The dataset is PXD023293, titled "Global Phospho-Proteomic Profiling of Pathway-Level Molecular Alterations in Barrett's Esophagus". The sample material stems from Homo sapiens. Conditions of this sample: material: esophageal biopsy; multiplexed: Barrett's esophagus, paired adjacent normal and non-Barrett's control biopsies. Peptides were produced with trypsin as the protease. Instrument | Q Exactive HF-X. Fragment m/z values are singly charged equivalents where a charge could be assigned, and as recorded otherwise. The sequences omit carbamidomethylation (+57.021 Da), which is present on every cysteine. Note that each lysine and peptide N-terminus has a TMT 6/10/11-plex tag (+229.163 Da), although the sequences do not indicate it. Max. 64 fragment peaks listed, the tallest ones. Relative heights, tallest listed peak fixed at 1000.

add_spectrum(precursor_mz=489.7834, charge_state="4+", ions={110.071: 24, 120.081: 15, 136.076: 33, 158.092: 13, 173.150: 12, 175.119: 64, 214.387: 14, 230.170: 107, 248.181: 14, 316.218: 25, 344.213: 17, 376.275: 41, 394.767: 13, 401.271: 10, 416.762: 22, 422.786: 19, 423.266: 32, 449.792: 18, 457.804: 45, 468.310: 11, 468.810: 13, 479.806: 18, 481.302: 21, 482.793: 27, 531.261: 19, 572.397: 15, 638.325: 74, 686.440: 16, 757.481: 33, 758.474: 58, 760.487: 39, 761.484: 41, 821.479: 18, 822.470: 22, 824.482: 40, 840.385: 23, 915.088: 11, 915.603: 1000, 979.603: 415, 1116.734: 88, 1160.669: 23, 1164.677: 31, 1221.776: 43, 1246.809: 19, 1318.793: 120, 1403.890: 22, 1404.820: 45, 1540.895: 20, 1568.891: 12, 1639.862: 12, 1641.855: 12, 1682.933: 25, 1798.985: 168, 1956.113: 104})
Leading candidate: KKGDSN(deam)SYNVR (confidence 70%); or something unlisted (confidence 30%)
Ions assigned: y1 (175.119); y5 (638.325); y7 (840.385); b4 (1116.734); b6 (1318.793); b8 (1568.891); b9 (1682.933); y1-NH3 (158.092); a8 (1540.895); precursor (1956.113); immonium Y (136.076); intact tag (230.170)